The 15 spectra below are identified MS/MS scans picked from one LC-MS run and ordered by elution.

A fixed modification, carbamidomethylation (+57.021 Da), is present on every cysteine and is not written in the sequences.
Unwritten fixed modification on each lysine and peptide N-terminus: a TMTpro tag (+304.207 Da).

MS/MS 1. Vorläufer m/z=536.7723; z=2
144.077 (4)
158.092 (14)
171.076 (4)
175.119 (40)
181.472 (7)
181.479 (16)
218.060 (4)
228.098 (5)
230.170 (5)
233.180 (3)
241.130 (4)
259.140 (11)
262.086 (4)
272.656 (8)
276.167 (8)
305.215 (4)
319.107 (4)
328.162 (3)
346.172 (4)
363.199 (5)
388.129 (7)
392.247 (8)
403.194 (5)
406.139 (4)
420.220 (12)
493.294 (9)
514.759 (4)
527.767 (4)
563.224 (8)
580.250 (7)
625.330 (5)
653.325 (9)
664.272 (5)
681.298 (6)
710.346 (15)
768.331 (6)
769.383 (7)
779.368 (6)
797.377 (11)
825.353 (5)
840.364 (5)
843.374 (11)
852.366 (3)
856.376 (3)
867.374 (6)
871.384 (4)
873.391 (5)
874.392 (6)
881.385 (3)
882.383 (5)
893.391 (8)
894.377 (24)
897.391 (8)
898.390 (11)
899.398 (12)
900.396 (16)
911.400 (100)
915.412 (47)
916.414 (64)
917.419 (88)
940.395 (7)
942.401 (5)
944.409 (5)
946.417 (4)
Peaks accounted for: y1 175.119 | b4 710.346 | y1-NH3 158.092 | y4 420.220 | y2-NH3 259.140 | b5 797.377 | b3 653.325 | b2 493.294 | y5-NH3 563.224 | b1 392.247 | y2 276.167 | y5 580.250 | a5 769.383 | b5-H2O 779.368 | y6 681.298 | y4-NH3 403.194 | y6-NH3 664.272 | y3 363.199 | a3 625.330 | whole tag 305.215 | internal TCG 319.107 | precursor-H2O^2+ 527.767 | internal TCGS 406.139 | y3-NH3 346.172
Interpretation: STCGSTR
Est. probability: 99%

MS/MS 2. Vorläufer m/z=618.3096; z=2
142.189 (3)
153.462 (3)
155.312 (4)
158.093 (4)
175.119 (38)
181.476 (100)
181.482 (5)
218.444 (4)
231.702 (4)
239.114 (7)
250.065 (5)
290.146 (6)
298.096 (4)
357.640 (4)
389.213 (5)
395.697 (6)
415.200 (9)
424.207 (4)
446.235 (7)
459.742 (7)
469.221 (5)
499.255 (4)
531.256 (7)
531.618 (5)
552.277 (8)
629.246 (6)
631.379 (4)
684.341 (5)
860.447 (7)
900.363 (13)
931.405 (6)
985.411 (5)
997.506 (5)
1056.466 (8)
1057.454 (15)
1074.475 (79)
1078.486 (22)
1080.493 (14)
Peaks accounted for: y1 175.119 | b5-H2O^2+ 415.200 | b2 552.277 | y4 446.235 | b7^2+ 531.256 | y2 290.146 | b4^2+ 395.697 | y3 389.213 | y6 684.341 | y1-NH3 158.093 | b5^2+ 424.207
Interpretation: SCHTGVDR
Est. probability: 95%

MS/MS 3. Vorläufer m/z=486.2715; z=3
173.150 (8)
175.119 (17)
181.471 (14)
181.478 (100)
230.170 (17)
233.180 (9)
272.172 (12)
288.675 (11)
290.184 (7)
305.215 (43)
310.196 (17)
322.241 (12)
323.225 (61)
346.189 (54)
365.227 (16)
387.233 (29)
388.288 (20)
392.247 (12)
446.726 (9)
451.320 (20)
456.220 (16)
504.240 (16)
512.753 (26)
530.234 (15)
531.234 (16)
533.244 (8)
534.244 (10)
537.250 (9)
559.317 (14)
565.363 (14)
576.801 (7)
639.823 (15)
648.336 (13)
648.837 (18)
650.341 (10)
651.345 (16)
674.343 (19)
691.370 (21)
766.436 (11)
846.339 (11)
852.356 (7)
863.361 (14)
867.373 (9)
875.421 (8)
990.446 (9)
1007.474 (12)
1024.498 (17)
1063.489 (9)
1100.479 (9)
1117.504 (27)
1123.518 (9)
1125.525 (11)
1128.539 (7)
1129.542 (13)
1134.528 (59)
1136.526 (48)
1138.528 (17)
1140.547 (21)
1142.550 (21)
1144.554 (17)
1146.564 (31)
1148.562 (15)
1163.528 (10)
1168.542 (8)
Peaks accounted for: b3^2+ 346.189 | whole tag 305.215 | b3 691.370 | y1 451.320 | b3-NH3 674.343 | y2 565.363 | b2-NH3 559.317 | y4 766.436 | b2^2+ 288.675 | b5^2+ 446.726 | b5-NH3 875.421
Interpretation: RDDSNNK
Est. probability: 98%

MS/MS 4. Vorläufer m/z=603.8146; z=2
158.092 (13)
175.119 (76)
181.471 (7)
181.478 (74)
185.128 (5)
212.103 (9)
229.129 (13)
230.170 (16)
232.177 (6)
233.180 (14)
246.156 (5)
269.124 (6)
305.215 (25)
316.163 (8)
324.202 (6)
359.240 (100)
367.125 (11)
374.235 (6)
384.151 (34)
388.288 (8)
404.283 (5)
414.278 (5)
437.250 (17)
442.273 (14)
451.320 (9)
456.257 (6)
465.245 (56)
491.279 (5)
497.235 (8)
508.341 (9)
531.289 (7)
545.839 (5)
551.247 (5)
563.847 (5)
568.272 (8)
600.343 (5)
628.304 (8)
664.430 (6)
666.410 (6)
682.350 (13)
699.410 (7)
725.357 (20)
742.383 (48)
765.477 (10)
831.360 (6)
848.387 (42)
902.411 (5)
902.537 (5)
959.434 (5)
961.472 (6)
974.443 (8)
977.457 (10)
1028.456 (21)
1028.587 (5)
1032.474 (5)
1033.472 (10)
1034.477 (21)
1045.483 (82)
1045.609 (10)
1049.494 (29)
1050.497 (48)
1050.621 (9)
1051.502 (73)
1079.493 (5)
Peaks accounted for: y3 359.240 | y1 175.119 | b1 465.245 | y7 742.383 | b5 848.387 | internal PNGD 384.151 | whole tag 305.215 | y7-NH3 725.357 | a1 437.250 | y2-NH3 229.129 | y1-NH3 158.092 | y6-NH3 628.304 | internal PNGDLA 568.272 | internal PNGDL 497.235 | y5 531.289 | y4-H2O 456.257 | b5-NH3 831.360 | internal PNG 269.124 | b6 961.472 | y2 246.156
Interpretation: CPNGDLAR
Est. probability: 98%

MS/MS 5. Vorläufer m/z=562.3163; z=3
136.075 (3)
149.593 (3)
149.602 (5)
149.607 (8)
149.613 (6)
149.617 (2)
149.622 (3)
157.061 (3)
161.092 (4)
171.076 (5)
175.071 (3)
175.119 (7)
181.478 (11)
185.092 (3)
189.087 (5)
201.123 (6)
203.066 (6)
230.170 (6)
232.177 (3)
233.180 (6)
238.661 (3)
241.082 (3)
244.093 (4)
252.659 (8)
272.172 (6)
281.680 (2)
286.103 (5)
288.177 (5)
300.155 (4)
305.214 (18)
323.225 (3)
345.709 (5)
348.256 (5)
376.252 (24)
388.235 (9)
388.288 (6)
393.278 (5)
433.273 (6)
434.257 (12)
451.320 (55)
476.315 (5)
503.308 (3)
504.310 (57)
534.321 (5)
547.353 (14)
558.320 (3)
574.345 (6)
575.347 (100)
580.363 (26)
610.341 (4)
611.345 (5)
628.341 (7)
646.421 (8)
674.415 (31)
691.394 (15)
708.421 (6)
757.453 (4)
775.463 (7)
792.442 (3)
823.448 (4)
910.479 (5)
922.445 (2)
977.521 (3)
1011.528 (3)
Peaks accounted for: b3 575.347 | b2 504.310 | y1 451.320 | b4 674.415 | y2 580.363 | b1 376.252 | whole tag 305.214 | y3-NH3 691.394 | a3 547.353 | a4 646.421 | b5 775.463 | y3 708.421 | internal VT 201.123 | internal SD 203.066 | a1 348.256 | a2 476.315 | internal TS-H2O 171.076 | internal TS 189.087 | y3-H2O^2+ 345.709 | y5 910.479 | internal TS-CO 161.092 | b5-H2O 757.453 | y4 823.448 | internal DQ 244.093 | b7 977.521 | y6 1011.528 | internal SD-CO 175.071 | b3-NH3 558.320 | y2-H2O^2+ 281.680
Interpretation: AQAVTSDQEK
Est. probability: 99%

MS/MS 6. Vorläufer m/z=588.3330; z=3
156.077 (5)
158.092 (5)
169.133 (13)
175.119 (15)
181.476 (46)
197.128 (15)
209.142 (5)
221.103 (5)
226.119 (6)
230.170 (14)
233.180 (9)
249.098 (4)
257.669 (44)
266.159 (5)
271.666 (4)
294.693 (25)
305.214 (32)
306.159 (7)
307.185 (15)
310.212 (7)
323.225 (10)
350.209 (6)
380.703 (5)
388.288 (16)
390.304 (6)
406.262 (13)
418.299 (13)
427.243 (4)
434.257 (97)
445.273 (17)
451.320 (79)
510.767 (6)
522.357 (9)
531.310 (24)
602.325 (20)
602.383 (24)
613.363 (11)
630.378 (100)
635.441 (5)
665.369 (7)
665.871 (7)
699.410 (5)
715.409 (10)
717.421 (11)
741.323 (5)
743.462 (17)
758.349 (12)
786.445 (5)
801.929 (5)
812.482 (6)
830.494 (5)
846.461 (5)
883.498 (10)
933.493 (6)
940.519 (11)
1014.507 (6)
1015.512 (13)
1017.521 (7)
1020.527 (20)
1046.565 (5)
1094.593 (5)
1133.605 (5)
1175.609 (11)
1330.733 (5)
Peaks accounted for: b3 630.378 | b1 434.257 | y1 451.320 | whole tag 305.214 | y2^2+ 294.693 | b2 531.310 | a3 602.383 | y6 1020.527 | b4 743.462 | internal PV 197.128 | internal PV-CO 169.133 | a1 406.262 | y3 717.421 | b8 1175.609 | y9^2+ isotope 665.871 | internal PVI 310.212 | y9^2+ 665.369 | b5-H2O 812.482 | y5 933.493 | y6^2+ 510.767 | y3-H2O^2+ 350.209 | b5 830.494 | y4 846.461 | b7 1046.565 | y3-H2O 699.410 | y7 1133.605
Interpretation: EPVISSEEHK
Est. probability: 99%

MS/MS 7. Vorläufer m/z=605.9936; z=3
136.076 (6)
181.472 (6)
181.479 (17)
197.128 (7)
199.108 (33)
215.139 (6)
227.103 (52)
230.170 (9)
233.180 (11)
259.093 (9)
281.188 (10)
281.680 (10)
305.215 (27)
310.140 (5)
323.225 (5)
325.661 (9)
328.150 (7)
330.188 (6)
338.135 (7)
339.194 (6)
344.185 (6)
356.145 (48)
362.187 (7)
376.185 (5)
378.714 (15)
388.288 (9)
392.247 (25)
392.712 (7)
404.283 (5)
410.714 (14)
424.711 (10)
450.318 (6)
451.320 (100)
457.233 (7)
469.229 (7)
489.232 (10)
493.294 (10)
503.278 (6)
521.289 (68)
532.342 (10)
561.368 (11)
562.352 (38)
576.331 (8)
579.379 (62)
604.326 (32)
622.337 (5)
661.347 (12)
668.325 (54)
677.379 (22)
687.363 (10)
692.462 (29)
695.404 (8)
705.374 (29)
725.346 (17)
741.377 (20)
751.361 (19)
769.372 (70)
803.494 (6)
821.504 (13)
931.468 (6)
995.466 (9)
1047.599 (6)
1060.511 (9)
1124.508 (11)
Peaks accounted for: y1 451.320 | b4 769.372 | b2 521.289 | y2 579.379 | b3 668.325 | internal PE 227.103 | internal PEE 356.145 | y2-NH3 562.352 | internal TP 199.108 | b3-CH4SO 604.326 | b4-CH4SO 705.374 | y3 692.462 | whole tag 305.215 | b1 392.247 | a4 741.377 | b4-H2O 751.361 | y4 821.504 | b7 1124.508 | y2-H2O 561.368 | y2-NH3^2+ 281.680 | a2 493.294 | b6 995.466 | b7-CH4SO 1060.511 | internal EE 259.093 | internal TPE 328.150 | internal PEE-H2O 338.135 | internal PEEL 469.229 | y4-H2O 803.494 | b6-CH4SO 931.468 | b2-H2O 503.278 | y6 1047.599 | internal TPE-H2O 310.140
Interpretation: SEM(ox)TPEELQK
Est. probability: 99%

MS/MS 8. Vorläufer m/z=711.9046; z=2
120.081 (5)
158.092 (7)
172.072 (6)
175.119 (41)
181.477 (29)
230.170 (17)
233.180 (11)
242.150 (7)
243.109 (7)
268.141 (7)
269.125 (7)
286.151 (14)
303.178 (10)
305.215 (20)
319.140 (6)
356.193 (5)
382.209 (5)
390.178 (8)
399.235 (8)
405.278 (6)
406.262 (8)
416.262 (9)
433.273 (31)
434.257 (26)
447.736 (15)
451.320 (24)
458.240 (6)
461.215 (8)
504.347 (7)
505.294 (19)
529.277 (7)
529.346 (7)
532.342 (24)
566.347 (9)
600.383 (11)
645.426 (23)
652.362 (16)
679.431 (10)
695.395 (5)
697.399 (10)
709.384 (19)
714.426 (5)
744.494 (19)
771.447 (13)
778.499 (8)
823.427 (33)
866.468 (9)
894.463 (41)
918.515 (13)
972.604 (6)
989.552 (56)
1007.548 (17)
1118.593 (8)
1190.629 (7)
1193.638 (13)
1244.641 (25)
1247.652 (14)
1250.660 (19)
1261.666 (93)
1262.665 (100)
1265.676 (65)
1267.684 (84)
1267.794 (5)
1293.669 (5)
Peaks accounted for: y9 989.552 | b6 894.463 | y1 175.119 | b5 823.427 | b1 434.257 | whole tag 305.215 | b4 709.384 | b2 505.294 | b7 1007.548 | b3 652.362 | y2-NH3 286.151 | y7 771.447 | y8 918.515 | y5 600.383 | y6-NH3 697.399 | y2 303.178 | a6 866.468 | y3 416.262 | y3-NH3 399.235 | a1 406.262 | internal AFGN 390.178 | y1-NH3 158.092 | internal GNA 243.109 | y4 529.346 | internal FGN 319.140 | y6 714.426 | internal GNAL 356.193 | immonium F 120.081
Interpretation: EAFGNALLQR
Est. probability: 99%

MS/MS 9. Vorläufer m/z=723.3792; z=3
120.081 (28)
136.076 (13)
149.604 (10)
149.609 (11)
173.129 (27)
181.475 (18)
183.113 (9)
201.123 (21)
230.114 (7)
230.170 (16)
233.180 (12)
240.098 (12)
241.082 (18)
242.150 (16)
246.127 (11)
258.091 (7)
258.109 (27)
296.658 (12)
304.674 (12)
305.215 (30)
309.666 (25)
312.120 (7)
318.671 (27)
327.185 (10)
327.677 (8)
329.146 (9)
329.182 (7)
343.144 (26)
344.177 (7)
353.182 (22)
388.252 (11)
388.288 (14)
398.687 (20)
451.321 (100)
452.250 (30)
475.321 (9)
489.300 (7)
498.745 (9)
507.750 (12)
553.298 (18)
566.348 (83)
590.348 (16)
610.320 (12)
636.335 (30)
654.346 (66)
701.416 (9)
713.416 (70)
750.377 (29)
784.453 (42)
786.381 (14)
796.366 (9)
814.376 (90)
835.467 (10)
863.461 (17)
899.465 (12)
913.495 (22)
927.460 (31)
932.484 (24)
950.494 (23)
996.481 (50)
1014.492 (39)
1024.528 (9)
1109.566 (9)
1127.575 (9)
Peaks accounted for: y1 451.321 | b4 814.376 | y2 566.348 | y3 713.416 | b3 654.346 | b6-H2O 996.481 | y4 784.453 | b6 1014.492 | b5 927.460 | b1 452.250 | whole tag 305.215 | b3-H2O 636.335 | b4-CH4SO 750.377 | immonium F 120.081 | internal QE 258.109 | internal IS-CO 173.129 | b6-CH4SO 950.494 | y5 913.495 | internal IS 201.123 | b2 553.298 | b5-CH4SO 863.461 | b3-CH4SO 590.348 | internal LQ 242.150 | a4 786.381 | a5 899.465 | internal QE-H2O 240.098 | internal IS-H2O 183.113 | y6-NH3 1024.528 | b7 1127.575 | b7-H2O 1109.566 | b4-H2O 796.366 | internal QEA 329.146 | b2-CH4SO 489.300 | internal QE-CO 230.114 | internal SLQ 329.182
Interpretation: M(ox)TTCISLQEAFDK
Est. probability: 99%

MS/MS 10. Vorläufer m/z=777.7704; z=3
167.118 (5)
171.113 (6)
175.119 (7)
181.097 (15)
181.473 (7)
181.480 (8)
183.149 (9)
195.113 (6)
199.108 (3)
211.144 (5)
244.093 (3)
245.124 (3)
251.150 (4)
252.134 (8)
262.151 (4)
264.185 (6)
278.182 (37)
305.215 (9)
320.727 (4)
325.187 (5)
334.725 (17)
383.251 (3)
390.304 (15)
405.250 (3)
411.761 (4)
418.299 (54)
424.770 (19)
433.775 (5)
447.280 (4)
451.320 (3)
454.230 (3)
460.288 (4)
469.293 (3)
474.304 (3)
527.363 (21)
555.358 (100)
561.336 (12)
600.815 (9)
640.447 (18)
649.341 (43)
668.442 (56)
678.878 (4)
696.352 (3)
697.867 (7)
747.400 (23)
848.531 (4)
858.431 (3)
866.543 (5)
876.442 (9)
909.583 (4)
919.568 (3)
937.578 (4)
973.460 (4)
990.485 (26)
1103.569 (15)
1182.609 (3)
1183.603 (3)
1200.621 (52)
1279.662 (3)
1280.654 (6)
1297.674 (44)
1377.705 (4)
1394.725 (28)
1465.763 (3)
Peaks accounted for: b2 555.358 | b3 668.442 | b1 418.299 | y11 1200.621 | y12 1297.674 | y12^2+ 649.341 | b2^2+ 278.182 | y13 1394.725 | y9 990.485 | y7 747.400 | a2 527.363 | b5-H2O^2+ 424.770 | a3 640.447 | b3^2+ 334.725 | y10 1103.569 | a1 390.304 | internal PT-H2O 181.097 | y5 561.336 | y11^2+ 600.815 | y8 876.442 | whole tag 305.215 | internal LP-CO 183.149 | y13^2+ 697.867 | y1 175.119 | internal PT-CO 171.113 | internal PP 195.113 | y12-NH3 1280.654 | b5 866.543 | internal PLN 325.187 | internal LP 211.144 | b5^2+ 433.775 | internal PP-CO 167.118 | b6 937.578 | b5-H2O 848.531 | y2 262.151 | y9-NH3 973.460 | y13-NH3 1377.705 | internal HL 251.150 | b6-H2O^2+ 460.288 | a6 909.583 | y14 1465.763 | internal PT 199.108 | y2-NH3 245.124 | y12-H2O 1279.662 | y11-NH3 1183.603 | b4^2+ 383.251 | b6-H2O 919.568 | y8-H2O 858.431 | y11-H2O 1182.609 | y4 474.304 | b6^2+ 469.293 | internal PLNE 454.230 | internal PPPL 405.250 | internal NE 244.093
Interpretation: LHLPTAPPPLNEGESLVSR
Est. probability: 99%

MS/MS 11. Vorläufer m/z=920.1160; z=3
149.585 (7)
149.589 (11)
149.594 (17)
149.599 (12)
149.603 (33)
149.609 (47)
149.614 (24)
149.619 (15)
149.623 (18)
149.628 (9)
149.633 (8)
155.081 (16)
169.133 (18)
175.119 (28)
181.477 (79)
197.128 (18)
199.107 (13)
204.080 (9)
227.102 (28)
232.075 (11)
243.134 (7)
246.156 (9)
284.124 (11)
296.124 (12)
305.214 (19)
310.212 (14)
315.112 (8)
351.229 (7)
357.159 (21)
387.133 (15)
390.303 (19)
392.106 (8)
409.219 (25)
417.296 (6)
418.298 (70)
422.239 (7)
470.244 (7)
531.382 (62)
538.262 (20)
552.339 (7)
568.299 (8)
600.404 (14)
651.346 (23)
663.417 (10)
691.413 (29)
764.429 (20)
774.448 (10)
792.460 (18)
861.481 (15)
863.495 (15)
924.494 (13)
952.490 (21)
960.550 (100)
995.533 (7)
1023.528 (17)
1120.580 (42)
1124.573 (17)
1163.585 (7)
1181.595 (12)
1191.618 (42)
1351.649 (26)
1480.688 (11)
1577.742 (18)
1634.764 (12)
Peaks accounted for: y8 960.550 | b1 418.298 | b2 531.382 | y10 1191.618 | y9 1120.580 | b3 691.413 | internal PE 227.102 | y1 175.119 | y11 1351.649 | y3 409.219 | y5 651.346 | b5 952.490 | internal CPV 357.159 | y6 764.429 | y4 538.262 | whole tag 305.214 | a1 390.303 | internal PV 197.128 | internal PV-CO 169.133 | b4 792.460 | y13 1577.742 | b6 1023.528 | b7 1124.573 | internal GP 155.081 | internal PEC 387.133 | y7 863.495 | internal PVL 310.212 | internal PE-CO 199.107 | a5 924.494 | y14 1634.764 | b8 1181.595 | internal GPE 284.124 | internal CA 232.075 | y12 1480.688 | b4-H2O 774.448 | a3 663.417 | internal CA-CO 204.080 | y2 246.156 | internal CAC 392.106 | b8-H2O 1163.585 | internal LE 243.134 | internal PVLLE 552.339 | a6 995.533 | internal CPVL 470.244
Interpretation: ILCTCATGPECACPVLLEYAR
Est. probability: 99%

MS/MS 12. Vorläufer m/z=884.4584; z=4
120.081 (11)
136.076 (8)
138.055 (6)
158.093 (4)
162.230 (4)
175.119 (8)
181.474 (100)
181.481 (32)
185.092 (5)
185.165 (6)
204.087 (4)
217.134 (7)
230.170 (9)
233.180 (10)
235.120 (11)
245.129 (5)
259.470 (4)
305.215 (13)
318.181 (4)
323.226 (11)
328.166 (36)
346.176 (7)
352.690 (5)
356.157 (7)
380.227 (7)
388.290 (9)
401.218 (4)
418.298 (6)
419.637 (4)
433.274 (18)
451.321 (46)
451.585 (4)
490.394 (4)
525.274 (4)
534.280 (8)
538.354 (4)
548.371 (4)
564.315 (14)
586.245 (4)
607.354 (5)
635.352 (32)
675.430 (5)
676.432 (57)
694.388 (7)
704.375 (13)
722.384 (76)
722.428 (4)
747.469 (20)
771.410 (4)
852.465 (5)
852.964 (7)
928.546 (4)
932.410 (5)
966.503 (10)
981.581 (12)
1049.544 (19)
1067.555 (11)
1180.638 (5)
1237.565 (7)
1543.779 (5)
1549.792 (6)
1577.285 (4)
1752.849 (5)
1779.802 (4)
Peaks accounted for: b4 722.384 | y3 676.432 | y1 451.321 | internal PFT-H2O 328.166 | b3 635.352 | y4 747.469 | b7-H2O 1049.544 | b1 433.274 | b2 564.315 | b4-H2O 704.375 | whole tag 305.215 | y6 981.581 | internal PH 235.120 | b7 1067.555 | immonium F 120.081 | b6 966.503 | internal PFT 346.176 | internal PSGN 356.157 | a4 694.388 | internal PF-CO 217.134 | internal SP 185.092 | b8 1180.638 | internal PF 245.129 | a3 607.354
Interpretation: QMASPFTLVIDDPSGNSFVENPHAPQK
Est. probability: 90%

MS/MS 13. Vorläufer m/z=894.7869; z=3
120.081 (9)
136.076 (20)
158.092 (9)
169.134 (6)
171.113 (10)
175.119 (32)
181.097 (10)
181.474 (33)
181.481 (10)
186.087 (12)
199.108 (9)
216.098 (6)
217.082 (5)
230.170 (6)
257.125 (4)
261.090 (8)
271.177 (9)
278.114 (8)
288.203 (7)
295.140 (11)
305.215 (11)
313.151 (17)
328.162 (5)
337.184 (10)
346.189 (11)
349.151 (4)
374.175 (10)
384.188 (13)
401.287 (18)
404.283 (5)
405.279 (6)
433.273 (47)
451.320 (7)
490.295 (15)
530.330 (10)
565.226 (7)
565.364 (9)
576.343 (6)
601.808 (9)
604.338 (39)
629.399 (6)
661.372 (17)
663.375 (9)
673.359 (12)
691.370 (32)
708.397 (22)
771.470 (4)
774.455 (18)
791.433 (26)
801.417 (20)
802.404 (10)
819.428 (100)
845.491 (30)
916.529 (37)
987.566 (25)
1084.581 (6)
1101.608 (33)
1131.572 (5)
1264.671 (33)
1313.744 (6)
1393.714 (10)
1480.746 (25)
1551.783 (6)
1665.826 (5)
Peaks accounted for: b5 819.428 | b1 433.273 | b3 604.338 | y8 916.529 | y10 1101.608 | y11 1264.671 | b4 691.370 | y1 175.119 | y7 845.491 | a5 791.433 | y9 987.566 | y13 1480.746 | immonium Y 136.076 | b5-H2O 801.417 | y6 774.455 | y3 401.287 | y5 661.372 | internal SQP 313.151 | b2 490.295 | internal PTNA 384.188 | internal NA 186.087 | b4-H2O 673.359 | internal SQP-H2O 295.140 | whole tag 305.215 | b5-NH3 802.404 | y12 1393.714 | y4 530.330 | internal PT-CO 171.113 | internal PT-H2O 181.097 | internal LME 374.175 | a4 663.375 | internal PT 199.108 | y2-NH3 271.177 | y1-NH3 158.092 | internal YN 278.114 | internal ME 261.090 | y2 288.203 | internal SQ 216.098 | a1 405.279 | y14 1551.783 | y10-NH3 1084.581 | a3 576.343 | b8 1131.572 | internal SE 217.082 | y15 1665.826 | internal NAAA 328.162 | internal NAA 257.125 | internal YNA 349.151
Interpretation: QGNSQPTNASEYNAAALMELLR
Est. probability: 99%

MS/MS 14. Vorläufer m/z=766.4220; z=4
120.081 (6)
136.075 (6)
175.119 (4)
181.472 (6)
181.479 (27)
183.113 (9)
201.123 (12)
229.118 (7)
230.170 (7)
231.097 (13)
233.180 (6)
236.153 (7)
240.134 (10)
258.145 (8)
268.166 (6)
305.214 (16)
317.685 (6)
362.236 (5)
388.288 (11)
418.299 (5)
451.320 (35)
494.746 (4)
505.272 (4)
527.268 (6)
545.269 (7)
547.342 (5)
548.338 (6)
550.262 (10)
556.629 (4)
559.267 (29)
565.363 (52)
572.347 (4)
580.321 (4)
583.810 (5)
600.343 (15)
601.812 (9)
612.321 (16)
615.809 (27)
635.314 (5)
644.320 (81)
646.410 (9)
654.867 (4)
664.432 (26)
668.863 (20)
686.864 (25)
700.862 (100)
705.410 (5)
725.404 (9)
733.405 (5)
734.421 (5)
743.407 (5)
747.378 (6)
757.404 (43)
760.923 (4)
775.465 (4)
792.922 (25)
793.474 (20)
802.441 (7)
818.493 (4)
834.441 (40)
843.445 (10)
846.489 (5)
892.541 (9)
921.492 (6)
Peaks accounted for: b11^2+ 700.862 | b10^2+ 644.320 | y2 565.363 | b12^2+ 757.404 | b14-H2O^2+ 834.441 | y1 451.320 | b8^2+ 559.267 | b9^2+ 615.809 | y3 664.432 | b13^2+ 792.922 | y4 793.474 | whole tag 305.214 | b3 600.343 | internal TE 231.097 | internal TV 201.123 | internal TVG-H2O 240.134 | b14^2+ 843.445 | b8-H2O^2+ 550.262 | internal TV-H2O 183.113 | y5 892.541 | internal TVG 258.145 | internal EV 229.118 | y2-NH3 548.338 | b4 747.378 | b16^2+ 921.492 | b1 362.236 | b10-H2O^2+ 635.314 | a3 572.347 | y4-H2O 775.465 | b7^2+ 494.746
Interpretation: GTHM(ox)GPSEIGLLATVGVTEVEVNK
Est. probability: 99%

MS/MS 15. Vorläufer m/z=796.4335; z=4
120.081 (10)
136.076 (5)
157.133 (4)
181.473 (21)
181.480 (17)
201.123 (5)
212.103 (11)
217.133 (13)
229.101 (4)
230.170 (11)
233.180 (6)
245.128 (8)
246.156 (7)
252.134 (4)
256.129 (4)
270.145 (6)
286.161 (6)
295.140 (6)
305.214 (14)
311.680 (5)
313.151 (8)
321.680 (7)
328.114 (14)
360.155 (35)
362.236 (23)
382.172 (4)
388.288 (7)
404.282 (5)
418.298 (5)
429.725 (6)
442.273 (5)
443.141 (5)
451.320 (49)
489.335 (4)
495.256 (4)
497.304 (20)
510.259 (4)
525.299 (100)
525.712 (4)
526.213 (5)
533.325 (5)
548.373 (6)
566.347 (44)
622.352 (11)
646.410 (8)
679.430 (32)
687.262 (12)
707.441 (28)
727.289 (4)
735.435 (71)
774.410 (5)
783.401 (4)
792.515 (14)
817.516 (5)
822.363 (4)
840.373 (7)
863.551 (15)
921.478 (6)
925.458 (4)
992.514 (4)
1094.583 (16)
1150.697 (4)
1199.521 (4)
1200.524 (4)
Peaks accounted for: b2 525.299 | b4 735.435 | y1 451.320 | y2 566.347 | internal PFD 360.155 | y3 679.430 | a4 707.441 | b1 362.236 | a2 497.304 | b7 1094.583 | y5 863.551 | whole tag 305.214 | internal DPD 328.114 | y4 792.515 | internal PF-CO 217.133 | internal PFDPDD 687.262 | internal PN 212.103 | b3 622.352 | immonium F 120.081 | internal PNT 313.151 | internal PF 245.128 | internal PNT-H2O 295.140 | internal SL 201.123 | immonium Y 136.076 | internal DPDD 443.141 | y8 1150.697
Interpretation: GYPLPFDPDDPNTSLVTSVAILDK
Est. probability: 90%

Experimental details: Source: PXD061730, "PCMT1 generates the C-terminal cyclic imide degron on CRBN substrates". Species listed for the study: Homo sapiens and Mus musculus. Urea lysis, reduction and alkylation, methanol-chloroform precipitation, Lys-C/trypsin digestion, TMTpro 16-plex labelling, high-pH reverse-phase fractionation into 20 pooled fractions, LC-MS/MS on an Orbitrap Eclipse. Proteolysis: trypsin. Spectra were recorded on Orbitrap Eclipse using HCD fragmentation.